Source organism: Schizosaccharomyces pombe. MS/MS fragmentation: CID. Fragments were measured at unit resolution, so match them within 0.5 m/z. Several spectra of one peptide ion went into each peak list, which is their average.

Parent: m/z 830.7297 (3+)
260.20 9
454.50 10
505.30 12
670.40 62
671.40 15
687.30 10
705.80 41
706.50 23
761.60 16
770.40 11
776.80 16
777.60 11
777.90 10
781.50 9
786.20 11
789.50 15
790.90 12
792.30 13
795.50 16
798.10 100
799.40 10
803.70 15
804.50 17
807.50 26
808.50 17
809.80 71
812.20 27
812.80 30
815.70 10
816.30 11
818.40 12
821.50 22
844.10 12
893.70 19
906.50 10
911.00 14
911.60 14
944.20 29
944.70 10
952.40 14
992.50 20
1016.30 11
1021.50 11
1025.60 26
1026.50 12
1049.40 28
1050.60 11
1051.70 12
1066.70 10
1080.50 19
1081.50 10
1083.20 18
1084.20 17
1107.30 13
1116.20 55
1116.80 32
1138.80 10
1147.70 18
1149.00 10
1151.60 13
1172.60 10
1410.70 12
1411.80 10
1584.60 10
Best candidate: VPEDYTVM[Oxidation]EPYEDVHPIAELK
Assignment confidence: secure, 99%
Not ruled out: none
Mods: oxidation on M8
Theoretical neutral mass: 2489.1672 Da
Protein's organism: Schizosaccharomyces pombe
Order taken from the database: P10-E12, P16-I17
Annotated peaks: 798.10 y20+++, 670.40 y6+, 1116.20 b19++, 705.80 y12++, 944.20 y16++, 807.50 y7+, 1025.60 y17++, 1080.50 b9+, 893.70 y15++, 1147.70 y19++, 1083.20 y18++, 808.50 y7+ iso1, 804.50 b7+, 761.60 y13-H2O++, 671.40 y6+ iso1, 789.50 y7-H2O+, 911.00 b15++, 1107.30 b19-H2O++, 1051.70 b18++, 844.10 y14++, 1410.70 y12+, 1016.30 b17++, 1021.50 y9+, 770.40 y13++, 906.50 y8+, 1584.60 b13+, 1411.80 y12+ iso1, 1081.50 b9+ iso1, 687.30 b6-H2O+, 1172.60 b20++, 260.20 y2+